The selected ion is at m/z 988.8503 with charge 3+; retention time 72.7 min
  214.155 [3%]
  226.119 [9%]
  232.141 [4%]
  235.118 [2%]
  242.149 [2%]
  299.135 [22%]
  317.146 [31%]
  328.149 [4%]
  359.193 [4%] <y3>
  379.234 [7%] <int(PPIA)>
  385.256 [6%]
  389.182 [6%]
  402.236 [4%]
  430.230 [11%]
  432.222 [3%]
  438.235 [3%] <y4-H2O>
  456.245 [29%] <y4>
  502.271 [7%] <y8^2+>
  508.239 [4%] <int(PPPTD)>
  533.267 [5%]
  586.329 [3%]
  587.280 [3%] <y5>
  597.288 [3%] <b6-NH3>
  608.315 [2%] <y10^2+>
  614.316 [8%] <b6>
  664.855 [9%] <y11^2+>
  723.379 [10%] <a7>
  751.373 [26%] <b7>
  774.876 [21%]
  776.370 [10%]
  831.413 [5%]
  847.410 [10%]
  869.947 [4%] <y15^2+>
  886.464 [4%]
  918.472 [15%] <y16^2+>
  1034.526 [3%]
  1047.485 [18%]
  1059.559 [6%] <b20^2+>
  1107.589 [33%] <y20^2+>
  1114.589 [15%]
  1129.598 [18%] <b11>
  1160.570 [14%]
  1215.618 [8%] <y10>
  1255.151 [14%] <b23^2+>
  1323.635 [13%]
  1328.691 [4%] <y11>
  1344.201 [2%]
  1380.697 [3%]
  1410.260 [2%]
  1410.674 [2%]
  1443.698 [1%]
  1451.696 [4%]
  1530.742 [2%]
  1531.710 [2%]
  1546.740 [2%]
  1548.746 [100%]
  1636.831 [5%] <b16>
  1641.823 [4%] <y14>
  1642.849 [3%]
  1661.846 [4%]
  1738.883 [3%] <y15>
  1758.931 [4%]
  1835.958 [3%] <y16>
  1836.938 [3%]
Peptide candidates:
* ASLENVHPPIAPPPTDIPDRFIMPPDK: 0.90
PTMs: none; Precursor error: +2.5 ppm; Intensity explained: 39%; From protein: E3 ubiquitin-protein ligase Hakai (Cbll1, Q9JIY2); Observed mass: 2963.529 Da; Order not shown by the fragments: A1-V6, P8-A11, P14-D16, P18-D19, F21-I22, P25-K27

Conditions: Sample organism: Mus musculus. Sample conditions: material: nuclear extract; extract: GFP-trap immunoprecipitate. The digestion used trypsin. Acquired on Q Exactive HF-X with HCD.